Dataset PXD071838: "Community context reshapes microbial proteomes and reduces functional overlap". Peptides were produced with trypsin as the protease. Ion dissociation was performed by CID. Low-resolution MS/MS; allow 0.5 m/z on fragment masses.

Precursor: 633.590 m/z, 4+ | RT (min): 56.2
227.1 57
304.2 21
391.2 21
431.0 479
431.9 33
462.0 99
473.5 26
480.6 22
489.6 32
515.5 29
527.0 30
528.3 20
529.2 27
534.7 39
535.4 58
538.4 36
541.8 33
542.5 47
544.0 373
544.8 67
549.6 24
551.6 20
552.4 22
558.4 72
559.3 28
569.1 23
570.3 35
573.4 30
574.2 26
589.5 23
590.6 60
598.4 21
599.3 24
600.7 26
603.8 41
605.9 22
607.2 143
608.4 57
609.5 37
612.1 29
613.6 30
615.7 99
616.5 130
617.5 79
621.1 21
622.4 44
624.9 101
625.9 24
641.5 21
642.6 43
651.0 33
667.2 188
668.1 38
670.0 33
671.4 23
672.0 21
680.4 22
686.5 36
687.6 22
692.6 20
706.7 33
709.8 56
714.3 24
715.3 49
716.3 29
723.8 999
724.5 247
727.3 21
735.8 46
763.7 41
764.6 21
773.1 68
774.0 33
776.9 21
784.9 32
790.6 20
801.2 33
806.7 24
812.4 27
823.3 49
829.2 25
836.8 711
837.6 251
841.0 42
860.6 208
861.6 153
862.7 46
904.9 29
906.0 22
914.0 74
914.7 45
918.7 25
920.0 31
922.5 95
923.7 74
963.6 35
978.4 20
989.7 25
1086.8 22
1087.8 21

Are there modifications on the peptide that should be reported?
No, there is none to report.

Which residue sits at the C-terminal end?
K, lysine.

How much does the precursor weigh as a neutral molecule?
2530.331 Da, obtained as 4 × (m/z − 1.00728).

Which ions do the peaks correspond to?
y5 607.2
y8 +PGV 860.6
y8²⁺ 431.0
y10²⁺ +PE 544.0
b12²⁺ 667.2
b13²⁺ +I 723.8
b15²⁺ +PE 836.8
y5 M+1 608.4

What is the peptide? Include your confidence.
VKTYEAIIKGDNIPEPGVPESFK (prob. 99%)